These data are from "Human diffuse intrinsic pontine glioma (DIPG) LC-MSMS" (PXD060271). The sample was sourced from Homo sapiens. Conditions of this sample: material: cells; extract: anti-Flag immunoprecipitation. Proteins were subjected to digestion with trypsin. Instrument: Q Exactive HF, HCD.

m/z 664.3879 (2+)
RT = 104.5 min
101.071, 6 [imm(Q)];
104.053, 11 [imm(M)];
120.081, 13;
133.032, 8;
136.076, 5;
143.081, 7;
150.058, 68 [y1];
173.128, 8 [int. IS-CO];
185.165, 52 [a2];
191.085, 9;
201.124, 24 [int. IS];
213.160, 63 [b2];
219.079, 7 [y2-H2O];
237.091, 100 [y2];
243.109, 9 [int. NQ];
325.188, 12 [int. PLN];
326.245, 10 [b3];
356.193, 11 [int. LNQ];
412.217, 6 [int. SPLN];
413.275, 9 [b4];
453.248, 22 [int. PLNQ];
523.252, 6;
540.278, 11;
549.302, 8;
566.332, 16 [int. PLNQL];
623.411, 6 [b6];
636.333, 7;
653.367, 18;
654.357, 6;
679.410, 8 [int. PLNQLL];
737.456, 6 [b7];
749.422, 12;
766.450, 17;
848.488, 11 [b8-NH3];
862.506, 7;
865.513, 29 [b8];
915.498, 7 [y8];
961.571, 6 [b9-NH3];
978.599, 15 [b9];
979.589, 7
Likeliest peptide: LVISPLNQLLSM
Estimated probability: 99%
Other candidates: nothing close
Mods: none
Error: +2.4 ppm
Intensity explained: 79%
Protein: Dynamin-binding protein (DNMBP, Q6XZF7)
Species: Homo sapiens